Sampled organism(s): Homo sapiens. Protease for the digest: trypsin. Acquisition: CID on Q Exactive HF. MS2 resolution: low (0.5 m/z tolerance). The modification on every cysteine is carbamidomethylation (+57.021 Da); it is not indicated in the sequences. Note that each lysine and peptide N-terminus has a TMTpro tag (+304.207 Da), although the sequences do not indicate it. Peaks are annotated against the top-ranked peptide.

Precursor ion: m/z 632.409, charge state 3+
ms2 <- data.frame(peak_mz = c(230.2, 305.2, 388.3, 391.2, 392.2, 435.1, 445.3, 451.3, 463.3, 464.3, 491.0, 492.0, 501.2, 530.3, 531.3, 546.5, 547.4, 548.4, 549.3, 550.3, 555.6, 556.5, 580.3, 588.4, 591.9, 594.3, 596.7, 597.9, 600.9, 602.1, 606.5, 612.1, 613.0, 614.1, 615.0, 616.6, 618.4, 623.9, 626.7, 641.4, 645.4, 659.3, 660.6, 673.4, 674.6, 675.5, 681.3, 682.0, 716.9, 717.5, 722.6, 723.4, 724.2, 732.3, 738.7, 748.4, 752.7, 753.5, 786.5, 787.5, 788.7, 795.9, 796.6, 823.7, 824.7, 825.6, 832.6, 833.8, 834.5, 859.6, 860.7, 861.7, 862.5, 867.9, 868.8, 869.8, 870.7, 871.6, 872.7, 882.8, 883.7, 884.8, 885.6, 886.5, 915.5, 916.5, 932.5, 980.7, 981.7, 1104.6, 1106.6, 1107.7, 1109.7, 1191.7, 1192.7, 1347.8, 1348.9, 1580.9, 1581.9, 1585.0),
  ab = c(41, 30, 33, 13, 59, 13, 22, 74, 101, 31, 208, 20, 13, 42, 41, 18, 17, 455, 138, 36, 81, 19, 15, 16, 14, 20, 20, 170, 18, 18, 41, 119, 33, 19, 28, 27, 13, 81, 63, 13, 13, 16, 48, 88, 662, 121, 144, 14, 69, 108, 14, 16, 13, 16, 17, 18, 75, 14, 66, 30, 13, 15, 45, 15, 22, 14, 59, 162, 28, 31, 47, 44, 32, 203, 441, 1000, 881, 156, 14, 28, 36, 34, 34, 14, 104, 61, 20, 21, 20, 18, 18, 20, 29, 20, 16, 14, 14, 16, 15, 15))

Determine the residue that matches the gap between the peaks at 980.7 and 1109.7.
The two peaks differ by 129.0; this matches glutamate (E), residue mass 129.0.

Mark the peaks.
[(451.3, "y(1) +K"), (548.4, "y(2) +P"), (980.7, "y(3) +K"), (491.0, "y(3)^2"), (1109.7, "y(4) +E"), (555.6, "y(4)^2"), (612.1, "y(5)^2 +L"), (716.9, "y(7)^2 +PI"), (752.7, "y(8)^2 +A"), (392.2, "b(1) +S"), (463.3, "b(2) +A"), (673.4, "b(4) +PI"), (786.5, "b(5) +L"), (915.5, "b(6) +E"), (1347.8, "b(7) +K"), (674.6, "b(7)^2"), (530.3, "y(2)-18"), (445.3, "b(2)-18"), (464.3, "b(2) iso1"), (549.3, "y(2) iso1"), (787.5, "b(5) iso1"), (916.5, "b(6) iso1"), (1348.9, "b(7) iso1")]

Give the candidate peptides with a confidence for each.
SAPILEKPK
Confidence: 99%